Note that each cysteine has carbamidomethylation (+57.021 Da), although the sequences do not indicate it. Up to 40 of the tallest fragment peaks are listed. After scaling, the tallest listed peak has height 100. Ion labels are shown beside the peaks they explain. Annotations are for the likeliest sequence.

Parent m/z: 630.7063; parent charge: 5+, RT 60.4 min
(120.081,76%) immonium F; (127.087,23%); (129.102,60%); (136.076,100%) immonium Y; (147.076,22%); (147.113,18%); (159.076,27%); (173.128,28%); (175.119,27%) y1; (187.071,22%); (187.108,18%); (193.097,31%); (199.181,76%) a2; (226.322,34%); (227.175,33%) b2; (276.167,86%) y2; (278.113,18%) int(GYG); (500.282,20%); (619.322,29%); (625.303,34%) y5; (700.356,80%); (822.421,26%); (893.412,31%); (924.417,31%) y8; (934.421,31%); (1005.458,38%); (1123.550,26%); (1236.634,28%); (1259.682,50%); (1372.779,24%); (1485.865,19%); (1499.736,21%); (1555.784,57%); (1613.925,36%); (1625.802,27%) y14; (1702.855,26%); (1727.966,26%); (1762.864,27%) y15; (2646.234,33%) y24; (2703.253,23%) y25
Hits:
- LLGYGPGDQASEAQHGFLLRDPSDHPDTR | fairly confident
Modifications: none
Molecular formula: C136H205N41O46
Monoisotopic mass: 3148.4962 Da
Explained intensity: 41%
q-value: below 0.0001
Source protein: UMP-CMP kinase 2, mitochondrial (Cmpk2, D3ZC63)
Location: 115-143
Neutral mass: 3148.495 Da
Another precursor seems to contribute: GEFGVYLVSDGSSRPYR, 3+, precursor 630.31. Ions: b2 187.071, y7 822.421, y10 1123.550, y11 1236.634, y14 1555.784, y15 1702.855

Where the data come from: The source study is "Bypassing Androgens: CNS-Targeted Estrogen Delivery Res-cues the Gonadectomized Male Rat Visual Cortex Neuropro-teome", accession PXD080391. Material from Rattus norvegicus was analysed. Conditions of this sample: strain: Brown Norway; material: visual cortex; treatment: orchiectomy. Protease used: trypsin. Acquired on Orbitrap Exploris 480.